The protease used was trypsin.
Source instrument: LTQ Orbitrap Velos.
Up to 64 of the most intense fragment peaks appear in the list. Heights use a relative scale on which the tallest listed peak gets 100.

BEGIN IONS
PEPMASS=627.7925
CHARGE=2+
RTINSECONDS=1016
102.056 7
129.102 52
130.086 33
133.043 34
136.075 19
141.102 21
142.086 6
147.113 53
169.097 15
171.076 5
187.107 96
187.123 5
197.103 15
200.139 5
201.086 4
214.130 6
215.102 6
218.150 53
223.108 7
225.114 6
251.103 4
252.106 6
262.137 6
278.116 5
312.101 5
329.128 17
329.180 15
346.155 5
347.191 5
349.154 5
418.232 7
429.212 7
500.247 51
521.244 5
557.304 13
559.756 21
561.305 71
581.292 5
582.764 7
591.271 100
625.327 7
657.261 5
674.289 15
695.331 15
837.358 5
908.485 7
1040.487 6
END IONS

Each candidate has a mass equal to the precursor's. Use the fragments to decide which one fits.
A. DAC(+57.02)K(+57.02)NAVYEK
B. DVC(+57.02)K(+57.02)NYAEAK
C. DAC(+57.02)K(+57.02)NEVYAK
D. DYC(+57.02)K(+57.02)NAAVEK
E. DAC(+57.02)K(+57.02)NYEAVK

B, which is DVC(+57.02)K(+57.02)NYAEAK.

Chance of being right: 0.90
Annotation: immonium E at 102.06, y1-H2O at 129.10, y1-NH3 at 130.09, immonium C(cam) at 133.04, immonium Y at 136.08, y1 at 147.11, a2 at 187.11, y2-H2O at 200.14, b2 at 215.10, y2 at 218.15, y3-H2O at 329.18, y3 at 347.19, int. NYA at 349.15, y4 at 418.23, y5 at 581.29, b5-NH3 at 657.26, b5 at 674.29, y6 at 695.33, b6 at 837.36, y8 at 1040.49